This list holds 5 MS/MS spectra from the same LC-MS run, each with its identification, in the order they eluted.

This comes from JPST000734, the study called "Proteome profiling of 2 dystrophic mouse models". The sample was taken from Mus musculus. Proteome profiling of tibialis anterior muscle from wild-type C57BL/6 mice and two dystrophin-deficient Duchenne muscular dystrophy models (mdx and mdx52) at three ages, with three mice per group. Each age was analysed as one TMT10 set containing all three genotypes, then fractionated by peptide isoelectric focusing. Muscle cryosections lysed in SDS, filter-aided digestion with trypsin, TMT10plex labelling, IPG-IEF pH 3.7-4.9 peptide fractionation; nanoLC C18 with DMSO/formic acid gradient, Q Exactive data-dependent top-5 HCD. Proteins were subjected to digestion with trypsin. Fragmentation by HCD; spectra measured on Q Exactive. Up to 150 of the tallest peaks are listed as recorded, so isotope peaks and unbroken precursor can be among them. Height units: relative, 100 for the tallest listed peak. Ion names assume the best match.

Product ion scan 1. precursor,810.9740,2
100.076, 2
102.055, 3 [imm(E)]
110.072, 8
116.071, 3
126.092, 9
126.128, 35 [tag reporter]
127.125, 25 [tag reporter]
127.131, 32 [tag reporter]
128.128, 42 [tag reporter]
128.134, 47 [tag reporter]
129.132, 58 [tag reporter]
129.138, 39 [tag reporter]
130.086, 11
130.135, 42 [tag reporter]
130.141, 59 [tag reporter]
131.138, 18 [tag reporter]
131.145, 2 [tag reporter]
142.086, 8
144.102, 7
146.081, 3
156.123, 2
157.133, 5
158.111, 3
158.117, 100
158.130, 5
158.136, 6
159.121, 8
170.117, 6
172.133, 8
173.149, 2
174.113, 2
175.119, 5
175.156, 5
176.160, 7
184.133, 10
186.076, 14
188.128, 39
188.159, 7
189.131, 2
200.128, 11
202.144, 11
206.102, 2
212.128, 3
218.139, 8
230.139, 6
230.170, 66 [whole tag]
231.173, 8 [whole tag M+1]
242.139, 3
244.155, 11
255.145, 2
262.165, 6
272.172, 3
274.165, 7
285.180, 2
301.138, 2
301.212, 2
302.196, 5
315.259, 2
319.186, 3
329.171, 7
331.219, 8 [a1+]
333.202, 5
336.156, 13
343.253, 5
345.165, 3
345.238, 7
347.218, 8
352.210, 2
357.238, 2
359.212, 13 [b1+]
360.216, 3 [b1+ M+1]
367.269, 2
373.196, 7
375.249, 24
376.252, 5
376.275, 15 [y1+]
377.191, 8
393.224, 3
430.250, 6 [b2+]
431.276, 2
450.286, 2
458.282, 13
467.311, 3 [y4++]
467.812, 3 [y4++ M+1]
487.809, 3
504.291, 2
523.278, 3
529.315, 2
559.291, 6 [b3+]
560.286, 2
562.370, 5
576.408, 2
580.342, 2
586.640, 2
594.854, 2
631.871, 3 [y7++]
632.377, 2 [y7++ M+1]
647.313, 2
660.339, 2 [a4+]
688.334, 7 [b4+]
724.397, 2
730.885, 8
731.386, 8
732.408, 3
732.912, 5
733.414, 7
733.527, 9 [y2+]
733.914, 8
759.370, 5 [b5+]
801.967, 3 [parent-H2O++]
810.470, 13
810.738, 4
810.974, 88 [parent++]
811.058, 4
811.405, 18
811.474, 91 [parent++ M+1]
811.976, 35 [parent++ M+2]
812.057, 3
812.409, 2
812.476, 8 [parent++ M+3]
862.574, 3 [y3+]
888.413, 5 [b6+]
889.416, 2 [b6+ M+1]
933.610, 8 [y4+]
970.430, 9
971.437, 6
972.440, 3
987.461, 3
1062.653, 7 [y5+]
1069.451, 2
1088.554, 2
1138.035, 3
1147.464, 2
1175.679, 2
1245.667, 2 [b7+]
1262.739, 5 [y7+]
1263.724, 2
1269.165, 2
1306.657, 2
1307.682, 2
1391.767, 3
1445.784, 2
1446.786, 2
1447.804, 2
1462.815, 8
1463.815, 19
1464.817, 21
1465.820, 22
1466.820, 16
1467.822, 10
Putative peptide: [+229.1629]-EAEEAEK[+229.1629]K[+229.1629]
Assignment confidence: 0.90
Molecular formula: C62[13C]12H124N13[15N]3O23 | Share of listed intensity explained: 52% | Source protein: RWD domain-containing protein 1 (Rwdd1, Q9CQK7) | Measured neutral mass: 1619.933 Da

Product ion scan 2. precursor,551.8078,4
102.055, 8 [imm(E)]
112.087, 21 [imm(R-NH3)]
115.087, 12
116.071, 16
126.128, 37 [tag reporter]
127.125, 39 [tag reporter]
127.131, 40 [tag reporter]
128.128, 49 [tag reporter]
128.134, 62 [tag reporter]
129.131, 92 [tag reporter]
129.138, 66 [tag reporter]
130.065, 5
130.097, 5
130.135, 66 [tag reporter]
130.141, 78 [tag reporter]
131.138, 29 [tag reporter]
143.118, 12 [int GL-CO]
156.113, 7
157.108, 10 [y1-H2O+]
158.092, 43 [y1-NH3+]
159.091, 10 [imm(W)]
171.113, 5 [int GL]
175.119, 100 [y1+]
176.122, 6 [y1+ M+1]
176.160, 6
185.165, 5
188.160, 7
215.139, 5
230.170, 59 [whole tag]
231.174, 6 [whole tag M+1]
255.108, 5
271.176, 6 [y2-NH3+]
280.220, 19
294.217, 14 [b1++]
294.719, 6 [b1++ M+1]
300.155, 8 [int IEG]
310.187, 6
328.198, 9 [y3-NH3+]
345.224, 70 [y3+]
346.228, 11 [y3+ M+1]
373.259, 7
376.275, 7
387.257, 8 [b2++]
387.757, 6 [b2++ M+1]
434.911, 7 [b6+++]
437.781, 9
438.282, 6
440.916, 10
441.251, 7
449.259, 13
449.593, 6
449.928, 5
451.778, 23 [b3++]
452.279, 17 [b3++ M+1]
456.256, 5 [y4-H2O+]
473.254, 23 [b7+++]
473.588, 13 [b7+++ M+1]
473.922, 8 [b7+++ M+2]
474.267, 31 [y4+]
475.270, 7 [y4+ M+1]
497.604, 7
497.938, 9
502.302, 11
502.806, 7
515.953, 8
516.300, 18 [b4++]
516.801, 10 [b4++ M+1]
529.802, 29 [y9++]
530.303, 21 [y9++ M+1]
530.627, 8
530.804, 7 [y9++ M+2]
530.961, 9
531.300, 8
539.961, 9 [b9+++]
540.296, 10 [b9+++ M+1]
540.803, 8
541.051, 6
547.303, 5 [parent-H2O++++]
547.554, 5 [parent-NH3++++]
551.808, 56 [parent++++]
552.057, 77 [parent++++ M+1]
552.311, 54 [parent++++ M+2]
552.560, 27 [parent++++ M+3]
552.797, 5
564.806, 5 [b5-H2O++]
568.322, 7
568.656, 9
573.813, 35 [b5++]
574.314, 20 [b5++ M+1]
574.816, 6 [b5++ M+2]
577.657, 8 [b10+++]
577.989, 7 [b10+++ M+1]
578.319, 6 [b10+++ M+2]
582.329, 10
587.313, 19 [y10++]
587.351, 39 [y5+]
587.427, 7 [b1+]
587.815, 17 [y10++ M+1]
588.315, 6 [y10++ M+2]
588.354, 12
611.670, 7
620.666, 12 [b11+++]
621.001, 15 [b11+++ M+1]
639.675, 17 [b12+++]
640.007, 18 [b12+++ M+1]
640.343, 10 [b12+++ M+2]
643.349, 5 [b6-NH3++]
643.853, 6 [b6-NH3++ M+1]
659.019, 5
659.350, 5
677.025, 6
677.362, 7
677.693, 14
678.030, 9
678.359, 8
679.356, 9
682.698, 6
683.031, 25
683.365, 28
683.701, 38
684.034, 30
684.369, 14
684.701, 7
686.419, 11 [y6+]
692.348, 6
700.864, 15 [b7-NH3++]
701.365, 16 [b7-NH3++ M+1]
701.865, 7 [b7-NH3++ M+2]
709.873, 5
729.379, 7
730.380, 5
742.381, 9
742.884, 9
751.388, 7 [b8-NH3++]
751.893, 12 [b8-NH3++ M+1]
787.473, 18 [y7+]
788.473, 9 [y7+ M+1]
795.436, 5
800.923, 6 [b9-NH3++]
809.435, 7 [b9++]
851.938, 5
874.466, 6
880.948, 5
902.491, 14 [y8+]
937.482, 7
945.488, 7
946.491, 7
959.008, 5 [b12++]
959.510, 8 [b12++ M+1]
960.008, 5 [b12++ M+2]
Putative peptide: [+229.1629]-K[+229.1629]WEEDRDTVIEGLR
Assignment confidence: 0.99
Molecular formula: C91[13C]8H160N24[15N]2O30 | Share of listed intensity explained: 76% | Source protein: 1-acyl-sn-glycerol-3-phosphate acyltransferase gamma (Agpat3, Q9D517) | Measured neutral mass: 2203.202 Da

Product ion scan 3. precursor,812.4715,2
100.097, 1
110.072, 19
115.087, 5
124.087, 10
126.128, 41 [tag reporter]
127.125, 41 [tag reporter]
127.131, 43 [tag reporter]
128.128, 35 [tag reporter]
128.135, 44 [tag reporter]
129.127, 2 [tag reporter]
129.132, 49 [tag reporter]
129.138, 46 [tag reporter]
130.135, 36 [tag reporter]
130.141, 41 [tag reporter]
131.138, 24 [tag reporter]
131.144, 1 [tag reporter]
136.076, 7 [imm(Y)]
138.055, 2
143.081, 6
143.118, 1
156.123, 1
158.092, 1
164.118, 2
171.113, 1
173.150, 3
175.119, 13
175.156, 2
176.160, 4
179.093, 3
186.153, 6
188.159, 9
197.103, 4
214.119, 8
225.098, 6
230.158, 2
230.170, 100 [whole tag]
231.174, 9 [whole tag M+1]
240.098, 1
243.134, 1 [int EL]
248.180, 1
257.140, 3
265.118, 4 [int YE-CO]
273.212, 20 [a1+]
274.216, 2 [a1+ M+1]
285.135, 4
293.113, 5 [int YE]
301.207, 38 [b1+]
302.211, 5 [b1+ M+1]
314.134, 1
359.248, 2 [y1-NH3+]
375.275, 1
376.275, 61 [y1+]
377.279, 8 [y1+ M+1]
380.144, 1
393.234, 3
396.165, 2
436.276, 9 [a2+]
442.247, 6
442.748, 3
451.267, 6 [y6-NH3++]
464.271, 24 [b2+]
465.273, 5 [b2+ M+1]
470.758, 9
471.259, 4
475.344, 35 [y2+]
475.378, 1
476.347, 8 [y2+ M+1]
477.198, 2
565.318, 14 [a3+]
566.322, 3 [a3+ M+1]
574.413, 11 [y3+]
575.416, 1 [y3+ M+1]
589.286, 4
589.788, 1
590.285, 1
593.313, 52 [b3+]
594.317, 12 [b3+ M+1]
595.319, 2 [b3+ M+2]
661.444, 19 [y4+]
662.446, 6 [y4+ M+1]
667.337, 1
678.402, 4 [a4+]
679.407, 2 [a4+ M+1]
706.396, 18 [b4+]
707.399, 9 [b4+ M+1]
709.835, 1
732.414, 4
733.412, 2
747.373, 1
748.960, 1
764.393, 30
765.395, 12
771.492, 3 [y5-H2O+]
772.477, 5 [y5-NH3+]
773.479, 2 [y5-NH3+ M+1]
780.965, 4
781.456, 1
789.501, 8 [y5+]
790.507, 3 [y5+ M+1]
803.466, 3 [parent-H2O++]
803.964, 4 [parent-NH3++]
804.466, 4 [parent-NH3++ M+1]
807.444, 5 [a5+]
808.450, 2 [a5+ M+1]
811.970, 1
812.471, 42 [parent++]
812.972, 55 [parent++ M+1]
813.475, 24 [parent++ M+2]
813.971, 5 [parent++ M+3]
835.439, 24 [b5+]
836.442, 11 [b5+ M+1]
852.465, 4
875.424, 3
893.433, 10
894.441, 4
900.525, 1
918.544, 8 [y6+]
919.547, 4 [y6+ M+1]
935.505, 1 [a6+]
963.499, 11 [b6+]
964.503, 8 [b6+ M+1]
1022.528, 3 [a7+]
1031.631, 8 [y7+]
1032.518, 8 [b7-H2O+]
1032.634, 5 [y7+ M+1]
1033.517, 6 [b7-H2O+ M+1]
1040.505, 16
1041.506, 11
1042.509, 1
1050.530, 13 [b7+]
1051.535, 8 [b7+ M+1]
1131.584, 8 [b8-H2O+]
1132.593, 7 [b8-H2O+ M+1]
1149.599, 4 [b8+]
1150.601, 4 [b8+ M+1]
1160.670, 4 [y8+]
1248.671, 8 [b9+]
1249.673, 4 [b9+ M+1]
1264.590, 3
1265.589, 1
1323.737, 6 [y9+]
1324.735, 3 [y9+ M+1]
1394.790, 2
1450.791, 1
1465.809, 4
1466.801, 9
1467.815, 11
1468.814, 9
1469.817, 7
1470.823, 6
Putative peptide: [+229.1629]-AYELEQSVVK[+229.1629]
Assignment confidence: 0.99
Molecular formula: C68[13C]8H124N14[15N]2O22 | Share of listed intensity explained: 79% | Source protein: Phosphorylase b kinase regulatory subunit alpha, skeletal muscle isoform (Phka1, P18826) | Measured neutral mass: 1622.928 Da

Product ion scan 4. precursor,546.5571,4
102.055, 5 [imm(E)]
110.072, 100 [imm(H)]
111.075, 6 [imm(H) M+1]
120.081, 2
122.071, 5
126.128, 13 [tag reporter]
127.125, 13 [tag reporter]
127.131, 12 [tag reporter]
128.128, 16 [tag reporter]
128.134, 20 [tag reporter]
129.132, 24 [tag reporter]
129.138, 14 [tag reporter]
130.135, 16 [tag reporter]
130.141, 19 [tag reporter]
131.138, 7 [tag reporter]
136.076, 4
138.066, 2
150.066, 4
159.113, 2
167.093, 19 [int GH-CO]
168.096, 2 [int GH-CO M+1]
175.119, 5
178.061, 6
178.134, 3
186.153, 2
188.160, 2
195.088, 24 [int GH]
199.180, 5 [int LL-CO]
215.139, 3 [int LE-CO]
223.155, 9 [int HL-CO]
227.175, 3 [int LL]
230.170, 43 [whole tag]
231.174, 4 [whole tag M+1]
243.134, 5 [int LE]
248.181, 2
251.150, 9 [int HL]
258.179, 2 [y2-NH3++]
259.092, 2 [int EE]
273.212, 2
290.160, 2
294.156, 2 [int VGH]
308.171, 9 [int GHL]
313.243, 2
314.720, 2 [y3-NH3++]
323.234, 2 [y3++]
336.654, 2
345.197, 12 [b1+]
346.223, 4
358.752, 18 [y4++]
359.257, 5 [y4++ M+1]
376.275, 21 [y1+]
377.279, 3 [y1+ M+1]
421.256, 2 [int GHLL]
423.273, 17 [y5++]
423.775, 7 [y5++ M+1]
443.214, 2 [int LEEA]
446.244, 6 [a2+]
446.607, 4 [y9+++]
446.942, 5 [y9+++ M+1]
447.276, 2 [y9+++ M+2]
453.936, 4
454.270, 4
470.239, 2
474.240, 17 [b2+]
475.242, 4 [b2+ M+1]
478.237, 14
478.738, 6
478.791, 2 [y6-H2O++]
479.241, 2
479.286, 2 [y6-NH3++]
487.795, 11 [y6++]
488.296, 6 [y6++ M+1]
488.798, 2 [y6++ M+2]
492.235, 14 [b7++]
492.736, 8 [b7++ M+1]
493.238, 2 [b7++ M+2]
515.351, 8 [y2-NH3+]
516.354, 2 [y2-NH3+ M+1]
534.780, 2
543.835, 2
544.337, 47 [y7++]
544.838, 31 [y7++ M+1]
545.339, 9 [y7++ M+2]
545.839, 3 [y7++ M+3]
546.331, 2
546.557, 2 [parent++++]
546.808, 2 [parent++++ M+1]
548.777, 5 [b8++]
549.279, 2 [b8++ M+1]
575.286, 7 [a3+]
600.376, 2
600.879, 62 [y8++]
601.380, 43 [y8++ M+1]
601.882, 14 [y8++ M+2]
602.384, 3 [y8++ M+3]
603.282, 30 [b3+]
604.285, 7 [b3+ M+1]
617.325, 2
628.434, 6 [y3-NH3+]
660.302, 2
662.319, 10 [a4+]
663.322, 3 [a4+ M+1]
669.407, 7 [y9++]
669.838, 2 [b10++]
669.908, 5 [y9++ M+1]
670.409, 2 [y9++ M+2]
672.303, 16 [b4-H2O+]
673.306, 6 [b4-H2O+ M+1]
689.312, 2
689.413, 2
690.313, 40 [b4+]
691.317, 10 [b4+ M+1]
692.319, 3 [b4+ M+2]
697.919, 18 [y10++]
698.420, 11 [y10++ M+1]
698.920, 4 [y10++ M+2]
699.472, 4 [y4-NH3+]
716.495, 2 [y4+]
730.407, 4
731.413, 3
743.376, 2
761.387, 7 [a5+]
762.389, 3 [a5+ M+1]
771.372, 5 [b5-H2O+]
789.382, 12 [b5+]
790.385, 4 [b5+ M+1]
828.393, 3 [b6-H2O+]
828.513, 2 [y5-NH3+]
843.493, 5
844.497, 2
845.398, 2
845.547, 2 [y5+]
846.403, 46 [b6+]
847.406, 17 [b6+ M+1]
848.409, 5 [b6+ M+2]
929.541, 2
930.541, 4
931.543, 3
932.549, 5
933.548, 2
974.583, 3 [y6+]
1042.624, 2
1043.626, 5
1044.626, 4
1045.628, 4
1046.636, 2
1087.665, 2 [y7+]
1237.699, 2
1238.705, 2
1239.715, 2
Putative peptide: [+229.1629]-DEESVGHLLEEALRK[+229.1629]
Assignment confidence: 0.99
Molecular formula: C89[13C]8H161N23[15N]2O31 | Share of listed intensity explained: 88% | Source protein: D-ribitol-5-phosphate cytidylyltransferase (Crppa, Q5RJG7) | Measured neutral mass: 2182.199 Da

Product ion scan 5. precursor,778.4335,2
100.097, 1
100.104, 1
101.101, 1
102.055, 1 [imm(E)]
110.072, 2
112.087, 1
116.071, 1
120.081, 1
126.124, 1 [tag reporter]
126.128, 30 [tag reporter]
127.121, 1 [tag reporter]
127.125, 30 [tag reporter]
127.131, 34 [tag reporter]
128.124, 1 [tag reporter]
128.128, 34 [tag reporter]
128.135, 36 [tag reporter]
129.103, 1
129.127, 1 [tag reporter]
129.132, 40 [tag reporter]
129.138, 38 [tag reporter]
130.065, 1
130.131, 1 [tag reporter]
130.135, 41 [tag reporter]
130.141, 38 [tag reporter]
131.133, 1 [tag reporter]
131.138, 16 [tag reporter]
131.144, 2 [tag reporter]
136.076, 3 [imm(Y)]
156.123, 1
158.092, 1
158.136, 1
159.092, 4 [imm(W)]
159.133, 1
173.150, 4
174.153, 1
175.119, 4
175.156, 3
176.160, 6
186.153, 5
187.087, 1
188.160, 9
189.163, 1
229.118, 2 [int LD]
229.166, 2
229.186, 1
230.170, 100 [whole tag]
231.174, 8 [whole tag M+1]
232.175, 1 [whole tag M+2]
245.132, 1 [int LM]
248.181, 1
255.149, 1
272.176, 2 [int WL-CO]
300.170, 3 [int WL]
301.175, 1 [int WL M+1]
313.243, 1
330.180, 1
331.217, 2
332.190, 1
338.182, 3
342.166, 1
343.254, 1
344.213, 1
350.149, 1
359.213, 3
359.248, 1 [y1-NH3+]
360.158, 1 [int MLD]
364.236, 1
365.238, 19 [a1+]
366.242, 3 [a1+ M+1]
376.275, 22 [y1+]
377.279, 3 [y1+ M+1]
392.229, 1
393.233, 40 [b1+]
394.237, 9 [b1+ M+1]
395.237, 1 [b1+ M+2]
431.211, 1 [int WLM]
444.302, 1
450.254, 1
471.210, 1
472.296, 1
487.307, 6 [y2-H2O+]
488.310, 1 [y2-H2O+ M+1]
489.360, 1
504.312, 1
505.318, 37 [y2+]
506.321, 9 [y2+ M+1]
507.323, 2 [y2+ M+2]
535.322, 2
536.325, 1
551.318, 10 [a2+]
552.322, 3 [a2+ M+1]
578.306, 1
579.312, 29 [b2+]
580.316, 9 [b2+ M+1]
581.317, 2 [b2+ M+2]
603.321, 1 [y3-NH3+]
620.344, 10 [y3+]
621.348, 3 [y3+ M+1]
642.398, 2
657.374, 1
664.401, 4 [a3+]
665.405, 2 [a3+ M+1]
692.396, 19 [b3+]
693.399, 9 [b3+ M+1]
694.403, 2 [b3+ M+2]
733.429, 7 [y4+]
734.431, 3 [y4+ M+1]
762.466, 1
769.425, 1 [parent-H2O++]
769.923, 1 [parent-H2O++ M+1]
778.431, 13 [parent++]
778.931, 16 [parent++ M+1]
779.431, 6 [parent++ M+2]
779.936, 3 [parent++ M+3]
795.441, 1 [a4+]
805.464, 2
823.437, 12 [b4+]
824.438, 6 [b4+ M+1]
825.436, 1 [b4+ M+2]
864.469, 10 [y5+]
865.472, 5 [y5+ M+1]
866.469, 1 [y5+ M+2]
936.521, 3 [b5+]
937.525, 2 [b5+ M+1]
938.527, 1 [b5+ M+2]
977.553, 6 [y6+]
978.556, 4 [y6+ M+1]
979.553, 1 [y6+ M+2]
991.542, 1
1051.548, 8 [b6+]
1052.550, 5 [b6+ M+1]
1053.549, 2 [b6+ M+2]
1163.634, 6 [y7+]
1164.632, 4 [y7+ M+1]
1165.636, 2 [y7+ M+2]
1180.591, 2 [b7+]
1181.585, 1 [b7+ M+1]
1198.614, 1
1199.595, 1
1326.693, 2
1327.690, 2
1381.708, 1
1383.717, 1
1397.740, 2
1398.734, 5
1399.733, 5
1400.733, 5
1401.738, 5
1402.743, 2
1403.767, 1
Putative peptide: [+229.1629]-YWLMLDEK[+229.1629]
Assignment confidence: 0.99
Molecular formula: C68[13C]8H116N12[15N]2O18S | Share of listed intensity explained: 88% | Source protein: Prostaglandin E synthase 2 (Ptges2, Q8BWM0) | Measured neutral mass: 1554.852 Da